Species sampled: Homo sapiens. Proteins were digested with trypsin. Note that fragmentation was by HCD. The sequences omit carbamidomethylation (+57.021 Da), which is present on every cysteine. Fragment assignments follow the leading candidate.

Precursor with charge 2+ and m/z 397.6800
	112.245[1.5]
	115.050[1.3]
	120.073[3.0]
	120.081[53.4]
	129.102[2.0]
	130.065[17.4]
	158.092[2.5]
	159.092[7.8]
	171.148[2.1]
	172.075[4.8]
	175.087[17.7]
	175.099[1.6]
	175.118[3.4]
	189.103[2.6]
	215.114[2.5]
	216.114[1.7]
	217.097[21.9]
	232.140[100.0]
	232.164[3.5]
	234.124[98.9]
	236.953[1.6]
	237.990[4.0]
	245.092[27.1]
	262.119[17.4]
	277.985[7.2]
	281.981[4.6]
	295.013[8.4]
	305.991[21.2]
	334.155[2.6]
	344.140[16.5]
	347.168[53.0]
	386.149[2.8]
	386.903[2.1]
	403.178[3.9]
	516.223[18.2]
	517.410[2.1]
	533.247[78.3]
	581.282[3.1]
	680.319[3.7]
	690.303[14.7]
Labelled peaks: y1 +R at 175.118, y2 +G at 232.140, y3 +N(+0.98) at 347.168, y4 +W at 533.247, y5 +F at 680.319, b2 +NF at 262.119, y1-NH3 at 158.092, y2-NH3 at 215.114, y4-NH3 at 516.223, b2-NH3 at 245.092, a2 at 234.124, int FW at 334.155, immonium F at 120.081, immonium W at 159.092
Proposed sequence: NFWN(+0.98)GR - 90%
Elemental formula: C36H47N11O10
Calculated mass: 793.3507 Da
Cleavages seen: 5 of 5
Measured neutral mass: 793.345 Da
Residues the ladder does not order: none